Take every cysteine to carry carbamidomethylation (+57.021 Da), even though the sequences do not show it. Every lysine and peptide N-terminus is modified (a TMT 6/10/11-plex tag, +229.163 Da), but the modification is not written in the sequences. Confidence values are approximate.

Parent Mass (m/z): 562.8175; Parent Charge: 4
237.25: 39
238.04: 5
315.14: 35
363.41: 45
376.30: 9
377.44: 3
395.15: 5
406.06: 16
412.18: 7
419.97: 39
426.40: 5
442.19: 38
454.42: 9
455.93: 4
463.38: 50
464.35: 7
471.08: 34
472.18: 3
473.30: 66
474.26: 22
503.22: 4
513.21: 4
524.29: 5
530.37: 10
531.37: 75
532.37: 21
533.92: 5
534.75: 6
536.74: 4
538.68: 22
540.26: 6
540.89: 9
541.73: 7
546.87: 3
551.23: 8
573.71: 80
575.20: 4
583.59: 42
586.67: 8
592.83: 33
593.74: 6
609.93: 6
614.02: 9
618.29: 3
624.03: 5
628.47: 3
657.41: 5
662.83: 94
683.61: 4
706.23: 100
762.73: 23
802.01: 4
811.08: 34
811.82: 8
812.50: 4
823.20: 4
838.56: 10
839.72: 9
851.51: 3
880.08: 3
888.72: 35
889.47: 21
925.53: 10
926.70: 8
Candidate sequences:
- TSLPPISPGRYS[+79.9663]PIPK (0.70)
- TSLPPISPGRY[+79.9663]SPIPK (0.30)
Same sequence; the site is what is uncertain.
Protein match: Disks large homolog 2 (Dlg2, Q91XM9) | Position in protein: 317-332 | Species: Mus musculus | Observed mass: 2247.241 Da
Identified fragments under the best match: 376.30: y1+, 473.30: y2+, 237.25: y2++, 683.61: y4+, 614.02: y8++, 662.83: y9++, 442.19: y9+++, 706.23: y10++, 471.08: y10+++, 762.73: y11++, 811.08: y12++, 573.71: y13+++, 531.37: b3+, 628.47: b4+, 838.56: b6+, 925.53: b7+, 888.72: b14++, 538.68: precursor-H3PO4++++, 377.44: y1+ isotope, 474.26: y2+ isotope, 532.37: b3+ isotope

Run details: Species of origin: Mus musculus. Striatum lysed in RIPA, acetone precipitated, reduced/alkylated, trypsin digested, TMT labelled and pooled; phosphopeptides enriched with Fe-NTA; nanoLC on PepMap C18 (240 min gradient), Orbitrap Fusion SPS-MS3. Conditions of this sample: material: striatum; treatment: L-DOPA; extract: phosphopeptide enrichment (Fe-NTA). Proteins were digested with trypsin. Note that the data were acquired on Orbitrap Fusion with CID fragmentation. Fragment tolerance: 0.5 m/z.